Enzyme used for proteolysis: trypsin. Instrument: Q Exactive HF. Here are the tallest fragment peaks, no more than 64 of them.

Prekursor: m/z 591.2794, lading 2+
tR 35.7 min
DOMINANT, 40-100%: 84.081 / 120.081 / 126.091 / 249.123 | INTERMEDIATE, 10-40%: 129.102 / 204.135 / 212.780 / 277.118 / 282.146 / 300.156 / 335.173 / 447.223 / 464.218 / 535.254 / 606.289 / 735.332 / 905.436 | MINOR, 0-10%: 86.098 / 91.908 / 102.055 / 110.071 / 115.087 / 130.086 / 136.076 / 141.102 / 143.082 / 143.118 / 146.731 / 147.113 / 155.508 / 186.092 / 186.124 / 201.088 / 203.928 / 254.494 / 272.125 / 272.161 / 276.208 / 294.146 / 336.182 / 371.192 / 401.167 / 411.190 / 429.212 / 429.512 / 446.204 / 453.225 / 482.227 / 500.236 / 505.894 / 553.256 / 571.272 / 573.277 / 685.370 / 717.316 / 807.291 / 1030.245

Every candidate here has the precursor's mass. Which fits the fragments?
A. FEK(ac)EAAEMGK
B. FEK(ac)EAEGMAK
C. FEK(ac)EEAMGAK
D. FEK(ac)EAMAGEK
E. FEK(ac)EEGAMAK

A, FEK(ac)EAAEMGK. Matched b and y fragment ions: 11 for A, 8 for B, 7 for C, 8 for D and 7 for E.

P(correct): 99%
Peaks accounted for:
- immonium K-NH3, 84.081
- immonium E, 102.055
- int. AA-CO, 115.087
- immonium F, 120.081
- immonium K(ac)-NH3, 126.091
- y1-H2O, 129.102
- y1-NH3, 130.086
- int. AA, 143.082
- immonium K(ac), 143.118
- y1, 147.113
- y2-H2O, 186.124
- int. EA, 201.088
- y2, 204.135
- a2, 249.123
- int. EAA, 272.125
- int. EK(ac)-CO, 272.161
- b2, 277.118
- int. EK(ac)-H2O, 282.146
- int. EK(ac), 300.156
- y3, 335.173
- int. K(ac)EA, 371.192
- int. EAAE, 401.167
- b3-H2O, 429.212
- y4-H2O, 446.204
- b3, 447.223
- y8²⁺, 453.225
- y4, 464.218
- int. EK(ac)EA, 500.236
- y5, 535.254
- y6, 606.289
- y7-H2O, 717.316
- y7, 735.332
- y8, 905.436